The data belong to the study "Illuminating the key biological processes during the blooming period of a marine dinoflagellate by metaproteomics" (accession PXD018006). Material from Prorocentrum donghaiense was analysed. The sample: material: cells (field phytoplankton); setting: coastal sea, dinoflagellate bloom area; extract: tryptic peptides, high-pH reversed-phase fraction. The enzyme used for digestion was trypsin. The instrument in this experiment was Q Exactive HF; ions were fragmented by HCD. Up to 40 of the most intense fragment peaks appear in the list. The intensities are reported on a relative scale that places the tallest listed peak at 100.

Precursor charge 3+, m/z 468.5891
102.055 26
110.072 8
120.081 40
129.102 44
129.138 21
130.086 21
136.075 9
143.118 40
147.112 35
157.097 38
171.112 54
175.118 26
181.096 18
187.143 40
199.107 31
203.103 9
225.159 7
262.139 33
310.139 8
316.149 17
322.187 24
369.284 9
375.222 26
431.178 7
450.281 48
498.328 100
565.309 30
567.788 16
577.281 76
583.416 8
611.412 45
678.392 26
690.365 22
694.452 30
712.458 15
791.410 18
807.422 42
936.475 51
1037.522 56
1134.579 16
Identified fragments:
175.118 y1 +R
322.187 y2 +F
450.281 y3 +K
565.309 y4 +D
678.392 y5 +L
936.475 y7 +EE
1037.522 y8 +T
1134.579 y9 +P
567.788 y9++
157.097 b2 +VG
129.102 a2
102.055 immonium E
120.081 immonium F
Peptide matches:
1. VGLPTEELDKFR [99%]
PTMs: none
Molecular formula: C63H102N16O20
Theoretical neutral mass: 1402.7456 Da
Mass error: -0.1 ppm
Bond coverage: 9 of 11
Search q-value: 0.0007
Protein: Kinesin-like protein (PCOR1329_LOCUS17850, A0ABN9R5T4)
Observed mass: 1402.745 Da